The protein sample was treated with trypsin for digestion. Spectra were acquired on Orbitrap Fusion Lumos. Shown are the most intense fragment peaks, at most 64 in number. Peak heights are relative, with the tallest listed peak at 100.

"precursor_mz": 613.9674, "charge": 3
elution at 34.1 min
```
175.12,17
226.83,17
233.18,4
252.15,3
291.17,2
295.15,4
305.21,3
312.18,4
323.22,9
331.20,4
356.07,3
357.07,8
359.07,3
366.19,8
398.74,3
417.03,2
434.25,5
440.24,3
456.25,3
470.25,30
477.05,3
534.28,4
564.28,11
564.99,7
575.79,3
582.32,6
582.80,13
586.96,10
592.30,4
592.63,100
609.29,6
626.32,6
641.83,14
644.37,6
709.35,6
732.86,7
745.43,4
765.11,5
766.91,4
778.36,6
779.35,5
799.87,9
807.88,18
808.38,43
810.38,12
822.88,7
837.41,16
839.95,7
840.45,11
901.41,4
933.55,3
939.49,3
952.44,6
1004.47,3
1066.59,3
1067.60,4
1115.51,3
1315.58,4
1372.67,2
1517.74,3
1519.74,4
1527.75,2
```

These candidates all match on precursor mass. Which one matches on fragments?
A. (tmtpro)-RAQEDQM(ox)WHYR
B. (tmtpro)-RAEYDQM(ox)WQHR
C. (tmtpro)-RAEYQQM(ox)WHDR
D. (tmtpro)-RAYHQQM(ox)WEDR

Pick B, (tmtpro)-RAEYDQM(ox)WQHR. Matching b and y ions: 1 for A, 9 for B, 2 for C and 1 for D.

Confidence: 99%
What each peak is: 175.12 y1; 295.15 y2-NH3; 305.21 intact tag; 312.18 y2; 331.20 b3++; 440.24 y3; 470.25 b5++; 534.28 b6++; 592.63 precursor-CH4SO+++; 609.29 y4-NH3; 626.32 y4; 644.37 b3-NH3; 709.35 y5-CH4SO; 837.41 y6-CH4SO; 901.41 y6; 939.49 b5; 952.44 y7-CH4SO; 1115.51 y8-CH4SO; 1315.58 y10-CH4SO